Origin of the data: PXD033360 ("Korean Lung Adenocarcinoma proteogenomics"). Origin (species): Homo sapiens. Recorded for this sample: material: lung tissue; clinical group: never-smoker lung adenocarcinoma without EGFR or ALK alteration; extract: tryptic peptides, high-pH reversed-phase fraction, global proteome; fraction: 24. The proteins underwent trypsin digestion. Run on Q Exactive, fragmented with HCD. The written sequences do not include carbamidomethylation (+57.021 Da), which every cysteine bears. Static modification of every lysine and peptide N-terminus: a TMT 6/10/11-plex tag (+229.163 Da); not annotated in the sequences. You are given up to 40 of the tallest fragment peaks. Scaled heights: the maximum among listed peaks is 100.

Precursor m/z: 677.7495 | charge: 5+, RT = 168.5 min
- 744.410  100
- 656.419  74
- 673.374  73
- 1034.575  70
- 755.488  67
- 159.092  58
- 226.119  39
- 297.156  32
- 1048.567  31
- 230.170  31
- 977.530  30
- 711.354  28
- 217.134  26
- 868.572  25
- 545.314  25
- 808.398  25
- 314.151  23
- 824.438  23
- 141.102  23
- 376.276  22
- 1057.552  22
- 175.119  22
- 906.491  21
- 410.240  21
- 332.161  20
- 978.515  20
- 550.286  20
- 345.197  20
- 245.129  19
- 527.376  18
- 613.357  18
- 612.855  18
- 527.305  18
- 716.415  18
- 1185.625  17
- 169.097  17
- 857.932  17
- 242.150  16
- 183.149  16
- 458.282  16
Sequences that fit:
1. DLSQAPFSWPAGALVAQACHAATAALHTHR: 0.90
Molecular formula: C147[13C]4H231N44[15N]O42S
Error: -1.1 ppm
Bonds covered: 13 of 29
Neutral mass: 3383.711 Da
Order not shown by the fragments: P6-L14, A16-C19, T23-L26, H27-H29
Explained peaks:
- 744.410  100 b_5
- 656.419  74 unknown
- 673.374  73 b_4
- 1034.575  70 unknown
- 755.488  67 unknown
- 159.092  58 W immonium
- 226.119  39 internal PAG
- 297.156  32 internal QAP
- 1048.567  31 y_10
- 230.170  31 intact tag
- 977.530  30 y_9
- 711.354  28 unknown
- 217.134  26 internal PF-28
- 868.572  25 unknown
- 545.314  25 b_3
- 808.398  25 y_15^2
- 314.151  23 internal PFS-18
- 824.438  23 b_6-17
- 141.102  23 internal AP-28
- 376.276  22 unknown
- 1057.552  22 b_8-18
- 175.119  22 y_1
- 906.491  21 y_8
- 410.240  21 internal PAGAL
- 332.161  20 internal PFS
- 978.515  20 unknown
- 550.286  20 y_4
- 345.197  20 b_1
- 245.129  19 internal PF
- 527.376  18 unknown
- 613.357  18 unknown
- 612.855  18 unknown
- 527.305  18 b_3-18
- 716.415  18 a_5
- 1185.625  17 y_11
- 169.097  17 internal AP
- 857.932  17 y_16^2
- 242.150  16 internal GAL
- 183.149  16 unknown
- 458.282  16 b_2